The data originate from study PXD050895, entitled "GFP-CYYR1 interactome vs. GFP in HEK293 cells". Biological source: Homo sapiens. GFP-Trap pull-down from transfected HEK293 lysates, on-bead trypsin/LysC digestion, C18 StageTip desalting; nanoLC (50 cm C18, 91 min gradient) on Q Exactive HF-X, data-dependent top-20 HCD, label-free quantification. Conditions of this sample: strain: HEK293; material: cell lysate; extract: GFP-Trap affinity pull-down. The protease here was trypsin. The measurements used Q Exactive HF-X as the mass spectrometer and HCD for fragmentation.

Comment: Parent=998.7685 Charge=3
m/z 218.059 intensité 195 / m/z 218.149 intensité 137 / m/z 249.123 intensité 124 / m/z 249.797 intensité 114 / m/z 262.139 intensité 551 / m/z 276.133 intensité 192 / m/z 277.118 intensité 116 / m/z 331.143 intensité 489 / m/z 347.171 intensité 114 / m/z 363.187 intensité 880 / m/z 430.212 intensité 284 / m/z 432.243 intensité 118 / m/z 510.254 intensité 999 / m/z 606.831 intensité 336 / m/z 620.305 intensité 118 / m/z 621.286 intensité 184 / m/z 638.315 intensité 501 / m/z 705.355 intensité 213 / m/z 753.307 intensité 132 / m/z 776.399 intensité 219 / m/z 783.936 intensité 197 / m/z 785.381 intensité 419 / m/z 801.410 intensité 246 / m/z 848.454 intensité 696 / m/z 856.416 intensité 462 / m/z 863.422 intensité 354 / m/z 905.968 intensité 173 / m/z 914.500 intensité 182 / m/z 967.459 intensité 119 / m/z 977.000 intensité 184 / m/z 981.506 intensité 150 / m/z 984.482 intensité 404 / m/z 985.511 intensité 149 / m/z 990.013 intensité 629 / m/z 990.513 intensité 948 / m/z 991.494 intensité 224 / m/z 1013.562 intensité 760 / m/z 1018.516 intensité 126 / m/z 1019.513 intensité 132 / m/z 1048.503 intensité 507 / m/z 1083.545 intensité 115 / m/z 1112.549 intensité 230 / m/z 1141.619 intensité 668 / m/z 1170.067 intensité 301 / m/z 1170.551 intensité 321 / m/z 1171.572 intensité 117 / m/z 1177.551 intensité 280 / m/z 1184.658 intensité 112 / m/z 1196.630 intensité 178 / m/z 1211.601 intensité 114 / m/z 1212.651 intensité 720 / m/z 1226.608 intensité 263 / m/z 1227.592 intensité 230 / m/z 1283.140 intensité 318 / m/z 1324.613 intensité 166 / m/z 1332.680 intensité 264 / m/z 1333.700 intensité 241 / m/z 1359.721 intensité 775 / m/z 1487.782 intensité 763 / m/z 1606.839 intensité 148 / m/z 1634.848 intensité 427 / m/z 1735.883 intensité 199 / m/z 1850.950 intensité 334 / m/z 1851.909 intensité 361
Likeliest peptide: TSDSYGFKEEYESFFEGQSASWDVAK
ID confidence: 0.90
Modified residues: none; Matched intensity: 10%; Cleavages seen: 8 of 25; Order not fixed by the main ion series: T1-F14, G17-Q18, S21-W22, D23-V24, A25-K26
Interpreted peaks: 218.15: y2+ +AK, 432.24: y4+ +DV, 705.36: y6+ +SW, 776.40: y7+ +A, 863.42: y8+ +S, 1048.50: y10+ +GQ, 1177.55: y11+ +E, 1324.61: y12+ +F, 753.31: b13-H2O++
Likely interfering peptide: SVDETLRLVQAFQFTDK, charge 2, m/z 999.02; its peaks: 262.14: y2+, 363.19: y3+, 510.25: y4+, 638.32: y5+, 785.38: y6+, 801.41: b7+, 856.42: y7+, 984.48: y8+, 1013.56: b9+, 1083.55: y9+, 1141.62: b10+, 1196.63: y10+, 1212.65: b11+, 1359.72: b12+, 1487.78: b13+, 1634.85: b14+